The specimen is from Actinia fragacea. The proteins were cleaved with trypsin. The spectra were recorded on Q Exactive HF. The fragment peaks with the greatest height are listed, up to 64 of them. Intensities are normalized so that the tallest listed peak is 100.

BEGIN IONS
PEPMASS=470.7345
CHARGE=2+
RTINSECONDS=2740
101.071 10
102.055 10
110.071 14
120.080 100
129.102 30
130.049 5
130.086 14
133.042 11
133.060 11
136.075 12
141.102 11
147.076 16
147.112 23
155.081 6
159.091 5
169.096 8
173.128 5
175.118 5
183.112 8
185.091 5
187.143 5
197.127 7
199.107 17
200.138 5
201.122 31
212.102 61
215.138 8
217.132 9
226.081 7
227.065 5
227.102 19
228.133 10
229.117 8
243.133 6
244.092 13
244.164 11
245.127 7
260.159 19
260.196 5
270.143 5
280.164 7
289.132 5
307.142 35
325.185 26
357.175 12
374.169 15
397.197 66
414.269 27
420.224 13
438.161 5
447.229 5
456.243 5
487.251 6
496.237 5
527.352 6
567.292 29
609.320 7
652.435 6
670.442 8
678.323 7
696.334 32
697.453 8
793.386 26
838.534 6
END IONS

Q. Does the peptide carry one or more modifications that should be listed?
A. Yes. Modification(s): carbamidomethylation on C6.

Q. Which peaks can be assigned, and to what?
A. 120.080 is F immonium | 397.197 is y6(2+) | 307.142 is y2 | 696.334 is y5 | 129.102 is y1-H2O | 567.292 is y4 | 793.386 is y6 | 147.112 is y1 | 227.102 is PE internal | 199.107 is PE-CO internal | 374.169 is b3 | 130.086 is y1-NH3 | 420.224 is y3 | 133.042 is C(cam) immonium | 102.055 is E immonium | 217.132 is a2 | 245.127 is b2 | 678.323 is y5-H2O | 487.251 is PEFL internal | 289.132 is y2-H2O

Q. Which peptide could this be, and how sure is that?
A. {"FPEFLC(cam)K": 0.99}

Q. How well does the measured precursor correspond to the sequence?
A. Theory gives m/z 470.7335; the error is then +2.1 ppm.